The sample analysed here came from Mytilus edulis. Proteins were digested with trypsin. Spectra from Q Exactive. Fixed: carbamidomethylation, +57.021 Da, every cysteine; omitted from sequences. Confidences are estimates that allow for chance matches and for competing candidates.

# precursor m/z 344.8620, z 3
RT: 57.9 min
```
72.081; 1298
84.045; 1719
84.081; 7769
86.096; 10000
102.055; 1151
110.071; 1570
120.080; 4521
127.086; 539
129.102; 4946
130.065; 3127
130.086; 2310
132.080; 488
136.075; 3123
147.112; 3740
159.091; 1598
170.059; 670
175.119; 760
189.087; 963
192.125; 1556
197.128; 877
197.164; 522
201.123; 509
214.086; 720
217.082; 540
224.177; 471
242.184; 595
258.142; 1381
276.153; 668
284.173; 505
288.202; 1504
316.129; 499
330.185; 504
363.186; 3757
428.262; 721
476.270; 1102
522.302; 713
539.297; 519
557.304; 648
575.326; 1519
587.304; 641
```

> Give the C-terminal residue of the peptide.
Lysine, written K.

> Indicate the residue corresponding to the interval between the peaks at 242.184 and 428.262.
The match is tryptophan (W): gap 186.078, residue mass 186.079.

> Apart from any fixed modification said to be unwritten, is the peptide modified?
No, there is none to report.

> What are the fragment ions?
ion	m/z
immonium E-H2O	84.045
immonium K-NH3	84.081
immonium L/I	86.096
immonium E	102.055
y1-H2O+	129.102
y2-NH3++	130.065
y1-NH3+	130.086
y1+	147.112
immonium W	159.091
b2-H2O+	224.177
b2+	242.184
y2-H2O+	258.142
y2+	276.153
y3+	363.186
b3+	428.262
y4+	476.270
b4-H2O+	539.297
b4+	557.304
y5-H2O+	587.304

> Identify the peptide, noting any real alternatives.
KLWELSEK (confidence 0.99)

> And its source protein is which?
RDH12 (MEDL_27399, A0A8S3S4W7), residues 318 to 325; number of other genes with the same peptide: 2.